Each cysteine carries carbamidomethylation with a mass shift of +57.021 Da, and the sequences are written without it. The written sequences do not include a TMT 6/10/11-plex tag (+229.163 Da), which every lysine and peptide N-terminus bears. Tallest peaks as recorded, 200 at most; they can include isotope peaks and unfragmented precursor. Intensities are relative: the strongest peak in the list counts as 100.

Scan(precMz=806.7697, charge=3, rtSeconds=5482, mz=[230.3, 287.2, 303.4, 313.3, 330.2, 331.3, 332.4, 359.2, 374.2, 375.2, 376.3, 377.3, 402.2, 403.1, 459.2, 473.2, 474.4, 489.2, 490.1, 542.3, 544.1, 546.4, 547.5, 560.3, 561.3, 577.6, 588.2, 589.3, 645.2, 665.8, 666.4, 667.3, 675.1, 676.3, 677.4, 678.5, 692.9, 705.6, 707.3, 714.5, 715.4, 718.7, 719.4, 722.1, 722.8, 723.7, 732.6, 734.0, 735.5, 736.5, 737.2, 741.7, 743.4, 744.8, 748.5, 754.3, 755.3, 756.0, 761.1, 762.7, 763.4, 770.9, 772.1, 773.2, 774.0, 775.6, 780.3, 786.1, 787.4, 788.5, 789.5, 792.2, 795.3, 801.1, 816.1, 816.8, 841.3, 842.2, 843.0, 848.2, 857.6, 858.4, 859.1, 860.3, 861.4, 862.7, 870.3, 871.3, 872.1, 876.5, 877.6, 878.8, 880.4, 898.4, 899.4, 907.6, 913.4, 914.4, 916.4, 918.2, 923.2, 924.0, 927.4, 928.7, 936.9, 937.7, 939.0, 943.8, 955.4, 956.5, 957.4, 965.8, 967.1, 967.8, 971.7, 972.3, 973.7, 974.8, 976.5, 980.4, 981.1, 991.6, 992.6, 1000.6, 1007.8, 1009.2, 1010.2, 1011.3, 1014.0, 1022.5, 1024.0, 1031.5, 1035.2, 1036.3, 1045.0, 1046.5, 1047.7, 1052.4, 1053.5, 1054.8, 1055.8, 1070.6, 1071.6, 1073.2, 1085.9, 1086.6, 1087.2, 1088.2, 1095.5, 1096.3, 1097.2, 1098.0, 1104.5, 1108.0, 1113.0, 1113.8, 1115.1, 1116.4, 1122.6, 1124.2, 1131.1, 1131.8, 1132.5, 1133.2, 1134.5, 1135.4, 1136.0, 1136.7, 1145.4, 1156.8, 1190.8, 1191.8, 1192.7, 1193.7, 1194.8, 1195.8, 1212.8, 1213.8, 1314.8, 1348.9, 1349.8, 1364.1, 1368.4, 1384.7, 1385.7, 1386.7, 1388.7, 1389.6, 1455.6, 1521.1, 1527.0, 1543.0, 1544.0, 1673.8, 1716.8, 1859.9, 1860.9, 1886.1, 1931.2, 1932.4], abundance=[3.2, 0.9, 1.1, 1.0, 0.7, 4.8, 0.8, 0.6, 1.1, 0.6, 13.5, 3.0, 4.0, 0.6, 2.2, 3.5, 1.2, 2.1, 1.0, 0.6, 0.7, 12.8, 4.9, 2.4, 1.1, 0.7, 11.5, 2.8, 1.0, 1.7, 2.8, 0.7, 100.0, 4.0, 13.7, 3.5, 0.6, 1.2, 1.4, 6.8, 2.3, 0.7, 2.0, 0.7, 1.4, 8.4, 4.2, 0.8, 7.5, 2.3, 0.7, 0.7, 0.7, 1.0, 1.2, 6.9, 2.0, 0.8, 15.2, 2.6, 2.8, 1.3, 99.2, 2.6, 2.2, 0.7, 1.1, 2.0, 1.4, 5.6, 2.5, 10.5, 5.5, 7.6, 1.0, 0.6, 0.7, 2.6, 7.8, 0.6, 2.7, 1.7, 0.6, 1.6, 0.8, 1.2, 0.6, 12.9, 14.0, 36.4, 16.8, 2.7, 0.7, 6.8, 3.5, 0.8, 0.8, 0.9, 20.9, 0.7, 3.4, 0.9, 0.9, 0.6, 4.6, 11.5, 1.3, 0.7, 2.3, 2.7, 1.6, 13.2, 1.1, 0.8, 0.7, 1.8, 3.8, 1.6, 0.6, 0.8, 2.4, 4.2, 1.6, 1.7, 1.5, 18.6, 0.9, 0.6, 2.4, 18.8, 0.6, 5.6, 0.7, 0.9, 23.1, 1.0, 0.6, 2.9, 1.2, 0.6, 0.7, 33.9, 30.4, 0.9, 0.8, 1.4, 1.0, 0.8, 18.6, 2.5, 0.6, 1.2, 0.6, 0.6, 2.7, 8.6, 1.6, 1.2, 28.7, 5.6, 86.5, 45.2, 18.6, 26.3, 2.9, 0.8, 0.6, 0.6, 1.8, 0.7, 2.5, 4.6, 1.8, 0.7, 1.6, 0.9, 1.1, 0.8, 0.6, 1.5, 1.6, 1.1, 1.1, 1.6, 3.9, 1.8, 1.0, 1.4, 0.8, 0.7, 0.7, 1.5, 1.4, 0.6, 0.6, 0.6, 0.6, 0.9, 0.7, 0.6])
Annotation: y1+ +K at 376.3, y3+ +GI at 546.4, y4+ +M at 677.4, y6+ +AQ at 876.5, y7+ +D at 991.6, y8++ +K at 675.1, y9++ +D at 732.6, y10++ +G at 761.1, y12++ +FY at 916.4, y14++ +GE at 1009.2, y15++ +A at 1045.0, b1+ +T at 331.3, b2+ +A at 402.2, b3+ +G at 459.2, b4+ +E at 588.2, b5+ +F at 735.5, b6+ +Y at 898.4, b7+ +G at 955.4, b8+ +D at 1070.6, b9++ +K at 714.5, b10++ +D at 772.1, b12++ +AQ at 871.3, b13++ +M at 936.9, b14++ +G at 965.8, b15++ +I at 1022.5, y5-NH3+ at 788.5, b8-H2O+ at 1052.4, b14-H2O++ at 956.5, a4+ at 560.3, y9-H2O++ or y9-NH3++ at 723.7, y1+ isotope at 377.3, b2+ isotope at 403.1, y3+ isotope at 547.5, b4+ isotope at 589.3, y4+ isotope at 678.5, b5+ isotope at 736.5, y5-NH3+ isotope at 789.5, y6+ isotope at 877.6, b6+ isotope at 899.4, y7+ isotope at 992.6, b8-H2O+ isotope at 1053.5
Potential peptides: {"TAGEFYGDKDAQMGIK": "secure"}
Modified residues: only the fixed ones
Elemental formula: C99[13C]12H175N22[15N]3O32S
Calculated monoisotopic mass: 2417.2869 Da
Precursor mass error: +0.1 ppm
Explained intensity: 52%
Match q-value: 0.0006

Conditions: Organism of origin: Paratrimastix pyriformis. Sample conditions: material: cells; tmt channels: differential centrifugation subcellular fractions (LOPIT). Enzymatic digestion was performed using trypsin. Peptides were fragmented with CID and the spectra were recorded on Orbitrap Fusion. Low-resolution MS/MS; allow 0.5 m/z on fragment masses.